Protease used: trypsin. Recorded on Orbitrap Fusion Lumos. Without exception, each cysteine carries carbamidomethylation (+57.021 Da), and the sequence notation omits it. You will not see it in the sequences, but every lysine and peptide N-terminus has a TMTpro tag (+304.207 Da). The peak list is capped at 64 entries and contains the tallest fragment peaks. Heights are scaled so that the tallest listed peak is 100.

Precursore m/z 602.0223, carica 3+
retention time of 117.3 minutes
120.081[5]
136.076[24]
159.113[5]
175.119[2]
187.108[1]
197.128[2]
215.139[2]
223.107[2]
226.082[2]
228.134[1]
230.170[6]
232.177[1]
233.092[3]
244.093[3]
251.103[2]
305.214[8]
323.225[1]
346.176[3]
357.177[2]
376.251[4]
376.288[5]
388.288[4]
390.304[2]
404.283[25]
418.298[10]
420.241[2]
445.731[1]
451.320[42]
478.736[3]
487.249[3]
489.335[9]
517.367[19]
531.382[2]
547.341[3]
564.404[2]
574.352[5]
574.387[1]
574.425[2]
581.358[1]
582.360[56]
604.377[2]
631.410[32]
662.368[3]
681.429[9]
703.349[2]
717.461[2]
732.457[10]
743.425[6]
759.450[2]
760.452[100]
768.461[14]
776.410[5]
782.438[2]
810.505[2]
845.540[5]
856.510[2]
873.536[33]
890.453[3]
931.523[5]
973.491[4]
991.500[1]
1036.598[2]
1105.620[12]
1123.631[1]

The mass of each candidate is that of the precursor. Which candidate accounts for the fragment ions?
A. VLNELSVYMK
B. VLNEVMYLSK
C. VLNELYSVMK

C, i.e. VLNELYSVMK. Counting the matched b and y ions gives 8 for A, 5 for B and 12 for C.

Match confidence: 99%
Marked peaks: 451.320: y(1), 582.360: y(2), 681.429: y(3), 768.461: y(4), 931.523: y(5), 404.283: b(1), 517.367: b(2), 631.410: b(3), 760.452: b(4), 873.536: b(5), 1036.598: b(6), 1123.631: b(7), 743.425: b(4)-NH3, 856.510: b(5)-NH3, 1105.620: b(7)-H2O, 376.288: a(1), 732.457: a(4), 845.540: a(5), 159.113: internal-SV-CO, 187.108: internal-SV, 223.107: internal-YS-CO, 226.082: internal-NE-H2O, 228.134: internal-LN, 233.092: internal-YS-H2O, 244.093: internal-NE, 251.103: internal-YS, 357.177: internal-LNE, 136.076: Imm-Y, 305.214: intact tag